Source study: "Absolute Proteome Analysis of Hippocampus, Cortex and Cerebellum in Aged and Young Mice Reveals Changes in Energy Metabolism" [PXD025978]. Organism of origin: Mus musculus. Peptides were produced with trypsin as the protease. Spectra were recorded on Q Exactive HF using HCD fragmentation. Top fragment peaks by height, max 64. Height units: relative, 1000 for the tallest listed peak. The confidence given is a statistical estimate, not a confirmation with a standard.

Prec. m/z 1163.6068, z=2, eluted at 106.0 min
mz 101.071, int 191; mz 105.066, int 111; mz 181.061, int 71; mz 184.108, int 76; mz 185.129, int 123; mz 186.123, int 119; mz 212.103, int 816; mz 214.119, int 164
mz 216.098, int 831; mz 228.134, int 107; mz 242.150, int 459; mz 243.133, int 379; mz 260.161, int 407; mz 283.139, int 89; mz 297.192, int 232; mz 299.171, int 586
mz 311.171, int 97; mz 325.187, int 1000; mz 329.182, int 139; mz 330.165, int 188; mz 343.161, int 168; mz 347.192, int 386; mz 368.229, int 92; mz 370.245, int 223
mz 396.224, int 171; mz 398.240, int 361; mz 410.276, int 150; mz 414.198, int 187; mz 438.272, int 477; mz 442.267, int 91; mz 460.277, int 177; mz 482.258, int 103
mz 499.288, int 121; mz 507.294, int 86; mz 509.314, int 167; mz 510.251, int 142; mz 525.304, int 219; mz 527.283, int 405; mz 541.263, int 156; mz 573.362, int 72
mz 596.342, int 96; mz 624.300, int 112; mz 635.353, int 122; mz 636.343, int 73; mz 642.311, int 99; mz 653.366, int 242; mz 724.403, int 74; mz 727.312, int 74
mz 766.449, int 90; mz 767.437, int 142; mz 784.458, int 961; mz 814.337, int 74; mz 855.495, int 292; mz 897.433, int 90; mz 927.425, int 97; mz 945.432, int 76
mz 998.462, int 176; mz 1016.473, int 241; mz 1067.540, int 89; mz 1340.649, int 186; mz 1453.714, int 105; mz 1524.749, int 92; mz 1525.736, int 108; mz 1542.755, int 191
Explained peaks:
260.16  y2
347.19  y3
460.28  y4
573.36  y5
784.46  y7
855.50  y8
185.13  b2
299.17  b3
398.24  b4
527.28  b5
897.43  b9
1067.54  b11
1542.76  b16
242.15  y2-H2O
243.13  y2-NH3
329.18  y3-H2O
330.17  y3-NH3
442.27  y4-H2O
766.45  y7-H2O
767.44  y7-NH3
1453.71  b15-H2O
1524.75  b16-H2O
370.25  a4
499.29  a5
184.11  int PN-CO
186.12  int NV-CO
212.10  int PN
214.12  int NV
216.10  int SQ
228.13  int LN
283.14  int APN
325.19  int PNI
343.16  int NVE
396.22  int LAPN
438.27  int PNIL
525.30  int PNILS
541.26  int PDGTGL
653.37  int PNILSQ
101.07  imm(Q)
Potential peptides: {"ALNVEPDGTGLTCSLAPNILSQL": "secure"}
Modified residues: none
Mass error: +4.5 ppm
Share of listed intensity explained: 78%
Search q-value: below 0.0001
Species: Mus musculus
Precursor neutral mass: 2325.199 Da